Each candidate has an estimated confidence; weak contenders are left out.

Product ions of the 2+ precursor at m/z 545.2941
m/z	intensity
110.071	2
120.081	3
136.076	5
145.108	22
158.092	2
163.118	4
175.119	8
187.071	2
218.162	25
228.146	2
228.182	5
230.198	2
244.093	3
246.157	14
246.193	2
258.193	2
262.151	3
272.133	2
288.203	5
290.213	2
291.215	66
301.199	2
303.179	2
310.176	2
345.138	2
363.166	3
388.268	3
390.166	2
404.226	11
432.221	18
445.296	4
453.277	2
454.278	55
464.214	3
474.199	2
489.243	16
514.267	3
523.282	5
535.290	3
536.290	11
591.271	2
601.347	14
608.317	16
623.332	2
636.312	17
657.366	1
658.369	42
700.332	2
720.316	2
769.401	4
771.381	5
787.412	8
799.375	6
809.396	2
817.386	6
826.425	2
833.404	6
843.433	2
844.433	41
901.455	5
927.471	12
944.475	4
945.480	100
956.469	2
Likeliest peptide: (itraq4)-TGEGFYK(itraq4) (confidence 99%)
Modifications: an iTRAQ 4-plex tag on the N-terminus and an iTRAQ 4-plex tag on K7
Intensity explained: 65%
Cleavages seen: 6 of 6
Species: Mus musculus
Annotation:
y1+: 291.215
y2+: 454.278
y3+: 601.347
y4+: 658.369
y5+: 787.412
y6+: 844.433
b1+: 246.157
b2+: 303.179
b3+: 432.221
b4+: 489.243
b5+: 636.312
b6+: 799.375
y5-H2O+: 769.401
y6-H2O+: 826.425
a1+: 218.162
a3+: 404.226
a5+: 608.317
a6+: 771.381
precursor-H2O++: 536.290
GE internal: 187.071
GEG internal: 244.093
imm F: 120.081
imm Y: 136.076
cleaved tag: 145.108

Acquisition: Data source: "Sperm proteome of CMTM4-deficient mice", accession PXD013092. Origin (species): Mus musculus. Protein digestion was performed with trypsin. Mass spectrometer: Q Exactive.